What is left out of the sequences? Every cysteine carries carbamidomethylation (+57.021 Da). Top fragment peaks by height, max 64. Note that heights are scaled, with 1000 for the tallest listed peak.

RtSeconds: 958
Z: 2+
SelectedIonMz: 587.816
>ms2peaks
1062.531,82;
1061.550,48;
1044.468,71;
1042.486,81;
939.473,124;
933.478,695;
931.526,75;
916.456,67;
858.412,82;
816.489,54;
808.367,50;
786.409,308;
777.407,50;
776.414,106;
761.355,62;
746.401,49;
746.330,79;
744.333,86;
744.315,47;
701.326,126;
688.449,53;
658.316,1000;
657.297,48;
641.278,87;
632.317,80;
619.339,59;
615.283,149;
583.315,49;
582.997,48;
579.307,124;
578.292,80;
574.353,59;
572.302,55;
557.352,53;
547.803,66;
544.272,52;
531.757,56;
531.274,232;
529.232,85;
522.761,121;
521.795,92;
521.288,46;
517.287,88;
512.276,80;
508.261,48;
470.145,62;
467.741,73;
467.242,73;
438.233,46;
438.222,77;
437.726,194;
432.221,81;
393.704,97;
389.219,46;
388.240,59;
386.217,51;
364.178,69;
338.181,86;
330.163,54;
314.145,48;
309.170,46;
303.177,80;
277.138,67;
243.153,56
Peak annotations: 303.177 y2 +QR, 432.221 y3 +E, 658.316 y5 +PE, 786.409 y6 +K, 393.704 y6^2, 933.478 y7 +F, 467.242 y7^2, 1061.550 y8 +Q, 531.274 y8^2, 389.219 b3 +IQF, 916.456 y7-NH3, 522.761 y8-NH3^2, 579.307 prec-NH3^2, 467.741 y7^2 isotope
Sequence: IQFKPEEQR - high
Molecular formula: C52H83N15O16; Monoisotopic mass: 1173.6142 Da; Explained intensity: 46%; Backbone bonds with an ion: 6 of 8; Order not fixed by the main ion series: P5-E6, Q8-R9

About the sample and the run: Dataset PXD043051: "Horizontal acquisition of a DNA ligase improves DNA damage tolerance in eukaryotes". This one is from Adineta vaga. Sample conditions: material: whole animal soluble protein extract. Digestion of the proteins employed trypsin. Instrument of acquisition: timsTOF Pro.